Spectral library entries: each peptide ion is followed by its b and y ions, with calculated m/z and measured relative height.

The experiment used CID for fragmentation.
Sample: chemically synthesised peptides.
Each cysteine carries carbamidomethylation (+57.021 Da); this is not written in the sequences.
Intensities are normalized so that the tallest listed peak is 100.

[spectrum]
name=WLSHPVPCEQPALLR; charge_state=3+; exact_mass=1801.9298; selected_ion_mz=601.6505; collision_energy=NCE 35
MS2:
285.192 17% "y_5^2+"
288.203 3% "y_2"
300.171 3% "b_2"
311.161 1% "b_5^2+"
360.695 2% "b_6^2+"
387.203 4% "b_3"
401.287 4% "y_3"
472.324 4% "y_4"
489.237 6% "b_8^2+"
524.262 5% "b_4"
542.284 100% "y_9^2+"
553.758 23% "b_9^2+"
569.377 95% "y_5"
617.787 68% "b_10^2+"
640.345 7% "y_11^2+"
666.314 2% "b_11^2+"
697.436 11% "y_6"
701.832 4% "b_12^2+"
708.874 1% "y_12^2+"
720.383 56% "b_6"
752.390 22% "y_13^2+"
758.374 2% "b_13^2+"
808.932 6% "y_14^2+"
814.916 4% "b_14^2+"
817.436 1% "b_7"
826.478 7% "y_7"
977.466 3% "b_8"
986.509 1% "y_8"
1083.562 2% "y_9"
1106.509 4% "b_9"
1234.567 6% "b_10"

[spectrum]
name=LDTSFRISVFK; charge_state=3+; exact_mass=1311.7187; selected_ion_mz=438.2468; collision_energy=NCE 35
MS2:
229.118 19% "b_2"
330.166 2% "b_3"
375.237 1% "y_6^2+"
417.198 3% "b_4"
448.771 6% "y_7^2+"
480.282 1% "y_4"
492.287 10% "y_8^2+"
510.280 1% "b_9^2+"
542.811 100% "y_9^2+"
583.814 1% "b_10^2+"
593.366 2% "y_5"
600.325 85% "y_10^2+"

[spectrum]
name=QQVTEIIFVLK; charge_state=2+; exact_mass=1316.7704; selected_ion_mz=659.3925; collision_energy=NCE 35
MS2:
257.124 7% "b_2"
260.197 20% "y_2"
310.213 3% "y_5^2+"
356.193 7% "b_3"
359.265 10% "y_3"
431.276 7% "y_7^2+"
457.241 7% "b_4"
481.800 3% "y_8^2+"
506.334 77% "y_4"
531.334 20% "y_9^2+"
586.283 10% "b_5"
595.363 7% "y_10^2+"
619.418 87% "y_5"
732.502 77% "y_6"
812.451 7% "b_7"
861.544 50% "y_7"
959.520 7% "b_8"
962.592 100% "y_8"
1058.588 7% "b_9"
1061.661 30% "y_9"
1171.672 10% "b_10"
1189.719 7% "y_10"

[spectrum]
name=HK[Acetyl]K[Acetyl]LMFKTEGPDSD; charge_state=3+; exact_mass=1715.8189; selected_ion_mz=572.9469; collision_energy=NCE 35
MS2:
221.077 12% "y_2"
239.642 10% "b_3^2+"
296.184 13% "b_4^2+"
308.172 1% "b_2"
361.705 18% "b_5^2+"
424.685 49% "y_8^2+"
433.157 7% "y_4"
435.239 11% "b_6^2+"
478.277 5% "b_3"
490.178 24% "y_5"
498.219 13% "y_9^2+"
499.286 31% "b_7^2+"
549.810 14% "b_8^2+"
563.740 69% "y_10^2+"
591.361 19% "b_4"
614.331 67% "b_9^2+"
619.221 3% "y_6"
642.842 25% "b_10^2+"
691.368 6% "b_11^2+"
720.268 10% "y_7"
722.402 18% "b_5"
748.882 100% "b_12^2+"
792.398 81% "b_13^2+"
848.363 7% "y_8"
869.470 17% "b_6"
995.432 10% "y_9"
1126.472 1% "y_10"

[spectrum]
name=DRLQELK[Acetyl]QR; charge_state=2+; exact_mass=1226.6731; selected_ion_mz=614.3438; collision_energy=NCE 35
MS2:
272.135 2% "b_2"
303.178 2% "y_2"
385.219 1% "b_3"
463.259 1% "b_7^2+"
473.283 5% "y_3"
513.278 4% "b_4"
527.288 2% "b_8^2+"
556.830 100% "y_8^2+"
586.367 16% "y_4"
642.321 8% "b_5"
715.410 7% "y_5"
755.405 5% "b_6"
843.468 6% "y_6"
925.510 6% "b_7"
956.552 8% "y_7"
1053.569 4% "b_8"

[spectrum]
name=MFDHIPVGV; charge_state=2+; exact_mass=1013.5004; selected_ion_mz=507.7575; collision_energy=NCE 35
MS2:
175.108 30% "y_2"
274.176 5% "y_3"
279.116 3% "b_2"
371.229 42% "y_4"
394.143 2% "b_3"
420.707 12% "b_7^2+"
442.237 5% "y_8^2+"
449.218 32% "b_8^2+"
484.313 24% "y_5"
531.202 3% "b_4"
621.372 2% "y_6"
644.286 51% "b_5"
736.399 12% "y_7"
741.339 7% "b_6"
840.407 100% "b_7"
883.467 7% "y_8"
897.429 26% "b_8"

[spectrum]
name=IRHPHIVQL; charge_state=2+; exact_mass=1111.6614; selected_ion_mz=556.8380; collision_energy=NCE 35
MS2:
252.656 1% "b_4^2+"
260.160 8% "y_2"
270.192 9% "b_2"
321.185 8% "b_5^2+"
359.229 8% "y_3"
377.727 20% "b_6^2+"
407.251 17% "b_3"
427.261 23% "b_7^2+"
472.313 3% "y_4"
491.291 100% "b_8^2+"
500.296 12% "y_8^2+"
504.304 2% "b_4"
609.372 4% "y_5"
641.363 20% "b_5"
706.425 19% "y_6"
754.447 33% "b_6"
843.484 7% "y_7"
853.516 36% "b_7"